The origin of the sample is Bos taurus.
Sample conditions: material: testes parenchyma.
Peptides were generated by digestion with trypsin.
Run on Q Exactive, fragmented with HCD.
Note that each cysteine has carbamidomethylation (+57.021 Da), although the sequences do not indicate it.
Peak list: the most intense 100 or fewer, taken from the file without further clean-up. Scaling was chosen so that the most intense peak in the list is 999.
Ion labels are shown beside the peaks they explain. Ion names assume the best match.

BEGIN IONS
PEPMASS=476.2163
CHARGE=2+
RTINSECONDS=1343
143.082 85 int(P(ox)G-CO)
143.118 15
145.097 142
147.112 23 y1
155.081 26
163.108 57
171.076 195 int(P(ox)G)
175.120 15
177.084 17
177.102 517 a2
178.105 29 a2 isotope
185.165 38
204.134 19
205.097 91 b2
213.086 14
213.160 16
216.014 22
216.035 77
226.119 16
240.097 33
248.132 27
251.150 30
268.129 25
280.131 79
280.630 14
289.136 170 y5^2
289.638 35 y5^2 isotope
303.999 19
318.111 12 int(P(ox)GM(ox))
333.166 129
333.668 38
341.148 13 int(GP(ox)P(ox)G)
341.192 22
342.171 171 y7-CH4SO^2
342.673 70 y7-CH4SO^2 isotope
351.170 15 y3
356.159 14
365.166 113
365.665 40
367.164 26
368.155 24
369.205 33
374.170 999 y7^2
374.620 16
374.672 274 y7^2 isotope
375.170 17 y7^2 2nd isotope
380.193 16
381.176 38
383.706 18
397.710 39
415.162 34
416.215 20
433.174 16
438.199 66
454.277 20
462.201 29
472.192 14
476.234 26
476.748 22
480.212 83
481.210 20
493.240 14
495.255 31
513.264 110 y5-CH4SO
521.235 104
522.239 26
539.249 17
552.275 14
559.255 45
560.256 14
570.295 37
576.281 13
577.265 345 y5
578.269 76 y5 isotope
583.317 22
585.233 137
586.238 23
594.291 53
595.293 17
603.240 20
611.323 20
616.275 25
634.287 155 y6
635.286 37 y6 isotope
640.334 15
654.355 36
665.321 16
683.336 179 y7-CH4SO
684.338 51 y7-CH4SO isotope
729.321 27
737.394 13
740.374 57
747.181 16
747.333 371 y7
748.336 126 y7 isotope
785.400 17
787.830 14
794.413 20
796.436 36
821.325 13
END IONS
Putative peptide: GFP(ox)GP(ox)P(ox)GM(ox)K
Certainty: 0.65
Alternative assignments: nothing close